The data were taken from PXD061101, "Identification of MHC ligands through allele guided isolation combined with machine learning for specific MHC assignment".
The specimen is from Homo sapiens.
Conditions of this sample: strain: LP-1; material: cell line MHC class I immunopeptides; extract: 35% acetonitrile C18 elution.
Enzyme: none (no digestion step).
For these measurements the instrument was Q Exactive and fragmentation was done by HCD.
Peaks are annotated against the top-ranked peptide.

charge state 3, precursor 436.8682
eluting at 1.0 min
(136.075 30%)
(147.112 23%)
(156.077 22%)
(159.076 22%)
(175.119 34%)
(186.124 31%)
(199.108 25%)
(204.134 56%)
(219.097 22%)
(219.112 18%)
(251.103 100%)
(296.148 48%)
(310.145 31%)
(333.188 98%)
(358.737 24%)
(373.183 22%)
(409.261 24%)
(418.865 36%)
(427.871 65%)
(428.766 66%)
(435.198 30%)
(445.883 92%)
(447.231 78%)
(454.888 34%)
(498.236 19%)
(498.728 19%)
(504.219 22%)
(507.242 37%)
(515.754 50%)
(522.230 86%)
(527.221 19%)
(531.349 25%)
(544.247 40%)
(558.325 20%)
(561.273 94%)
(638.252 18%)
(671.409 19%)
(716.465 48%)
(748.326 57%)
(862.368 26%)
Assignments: 175.119 is y1 +R; 333.188 is y3 +GT; 447.231 is y4 +N; 561.273 is y5 +N; 515.754 is y9++; 435.198 is b3 +DYR; 522.230 is b4 +S; 310.145 is b5++ +P; 748.326 is b6 +E; 862.368 is b7 +N; 544.247 is y5-NH3; 507.242 is y9-NH3++; 504.219 is b4-H2O; 251.103 is a2; 159.076 is GT internal; 136.075 is Imm-Y
Ranked matches: {"DYRSPENNGTR": "very strong"}
PTMs: none; Calculated monoisotopic mass: 1307.5854 Da; Intensity explained: 51%; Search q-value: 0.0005; Source protein: Intermembrane lipid transfer protein VPS13B (VPS13B, Q7Z7G8); Residues: 500-510; Protein's organism: Homo sapiens; Measured neutral mass: 1307.583 Da; Residues the ladder does not order: D1-Y2, G9-T10